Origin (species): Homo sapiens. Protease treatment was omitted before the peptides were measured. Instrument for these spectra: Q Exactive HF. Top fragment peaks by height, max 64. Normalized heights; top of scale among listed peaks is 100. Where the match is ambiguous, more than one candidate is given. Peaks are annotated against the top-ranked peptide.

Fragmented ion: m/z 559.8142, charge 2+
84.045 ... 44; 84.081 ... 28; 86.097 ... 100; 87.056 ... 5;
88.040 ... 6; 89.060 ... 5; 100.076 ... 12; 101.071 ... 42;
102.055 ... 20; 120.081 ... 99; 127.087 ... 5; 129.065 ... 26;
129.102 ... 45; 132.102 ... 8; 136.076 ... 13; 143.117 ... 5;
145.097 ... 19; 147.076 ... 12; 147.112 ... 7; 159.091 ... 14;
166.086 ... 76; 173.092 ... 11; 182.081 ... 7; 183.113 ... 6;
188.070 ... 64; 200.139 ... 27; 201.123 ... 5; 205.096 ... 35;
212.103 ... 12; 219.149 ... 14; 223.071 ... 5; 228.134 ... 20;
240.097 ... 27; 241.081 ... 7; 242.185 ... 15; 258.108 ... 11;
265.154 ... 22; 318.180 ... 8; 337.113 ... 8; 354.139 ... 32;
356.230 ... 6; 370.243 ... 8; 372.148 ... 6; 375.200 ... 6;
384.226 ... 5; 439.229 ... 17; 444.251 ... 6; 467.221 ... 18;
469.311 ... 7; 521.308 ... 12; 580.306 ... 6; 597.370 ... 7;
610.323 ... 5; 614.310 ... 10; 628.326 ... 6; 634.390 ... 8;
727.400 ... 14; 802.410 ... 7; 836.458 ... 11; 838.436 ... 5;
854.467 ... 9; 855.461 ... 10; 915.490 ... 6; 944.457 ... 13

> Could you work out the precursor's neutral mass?
By the relation M = (m/z − 1.00728) × 2, M is 1117.614 Da.

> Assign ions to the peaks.
y1 +F	166.09
y2 +V	265.15
y4 +KQ	521.31
y5 +L	634.39
b2 +EQ	258.11
b3 +N	372.15
b7	854.47
y3-18	375.20
b2-18	240.10
b2-17	241.08
b3-18	354.14
b4-18	467.22
b5-18	580.31
b7-18	836.46
a1	102.06
int(NI-28)	200.14
int(NI)	228.13
int(LK)	242.19
int(KQV)	356.23
int(LKQ)	370.24
int(NILK)	469.31
immonium E-18	84.05
immonium K-17	84.08
immonium L/I	86.10
immonium N	87.06
immonium Q	101.07
immonium F	120.08

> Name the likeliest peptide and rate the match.
1) EQNILKQVF (confident, 99%)